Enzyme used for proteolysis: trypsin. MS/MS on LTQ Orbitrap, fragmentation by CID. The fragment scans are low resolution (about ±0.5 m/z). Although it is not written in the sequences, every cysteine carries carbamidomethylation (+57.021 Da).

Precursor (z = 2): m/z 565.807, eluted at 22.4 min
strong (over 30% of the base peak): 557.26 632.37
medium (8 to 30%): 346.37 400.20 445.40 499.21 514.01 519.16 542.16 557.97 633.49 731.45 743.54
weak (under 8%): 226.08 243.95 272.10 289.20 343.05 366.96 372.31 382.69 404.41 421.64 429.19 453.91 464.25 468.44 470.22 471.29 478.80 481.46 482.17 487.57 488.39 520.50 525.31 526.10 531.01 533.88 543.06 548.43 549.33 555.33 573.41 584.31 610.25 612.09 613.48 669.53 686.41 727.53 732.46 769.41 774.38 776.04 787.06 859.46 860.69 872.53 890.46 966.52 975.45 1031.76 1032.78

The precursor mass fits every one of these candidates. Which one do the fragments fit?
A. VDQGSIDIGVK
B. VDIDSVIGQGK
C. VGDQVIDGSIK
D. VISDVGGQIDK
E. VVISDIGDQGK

The peptide is VGDQVIDGSIK (C). Series b and y, matched ions: 6 for A, 1 for B, 12 for C, 2 for D and 4 for E.

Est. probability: 99%
Interpreted peaks: b_3 (272.10), b_4 (400.20), b_5-NH3 (482.17), b_5 (499.21), y_5 (519.16), prec-H2O^2 (557.26), y_6 (632.37), y_6 isotope (633.49), y_7 (731.45), y_7 isotope (732.46), y_8 (859.46), b_10-H2O (966.52)